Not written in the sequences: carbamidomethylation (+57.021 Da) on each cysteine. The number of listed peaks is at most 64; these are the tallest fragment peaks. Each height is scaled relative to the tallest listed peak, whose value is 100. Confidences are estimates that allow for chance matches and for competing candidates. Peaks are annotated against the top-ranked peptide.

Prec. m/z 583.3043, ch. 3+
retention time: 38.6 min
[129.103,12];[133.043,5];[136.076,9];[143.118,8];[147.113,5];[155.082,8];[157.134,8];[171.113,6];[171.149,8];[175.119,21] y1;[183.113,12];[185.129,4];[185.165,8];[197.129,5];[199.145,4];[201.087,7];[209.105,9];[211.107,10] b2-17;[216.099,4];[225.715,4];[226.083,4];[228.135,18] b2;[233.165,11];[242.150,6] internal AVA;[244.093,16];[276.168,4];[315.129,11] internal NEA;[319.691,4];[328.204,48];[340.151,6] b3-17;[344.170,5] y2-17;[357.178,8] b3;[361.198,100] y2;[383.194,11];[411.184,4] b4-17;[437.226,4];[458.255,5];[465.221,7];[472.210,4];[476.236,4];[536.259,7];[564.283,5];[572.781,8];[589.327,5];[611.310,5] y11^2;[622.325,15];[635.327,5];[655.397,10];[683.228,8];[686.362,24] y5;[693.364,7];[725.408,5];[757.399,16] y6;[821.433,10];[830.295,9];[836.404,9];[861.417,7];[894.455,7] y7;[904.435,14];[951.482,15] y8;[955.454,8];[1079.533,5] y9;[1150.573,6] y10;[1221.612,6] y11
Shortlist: {"INEAVAAQGHAPIDWR": "99%"}
Modifications: none; Chemical formula: C77H118N24O23; Calculated monoisotopic mass: 1746.8802 Da; Precursor error: +6.2 ppm; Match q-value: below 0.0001

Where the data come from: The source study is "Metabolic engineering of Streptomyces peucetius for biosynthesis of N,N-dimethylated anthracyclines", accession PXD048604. Source organism: Streptomyces peucetius subsp. caesius. The proteins had been digested by trypsin. Run on Q Exactive HF, fragmented with HCD.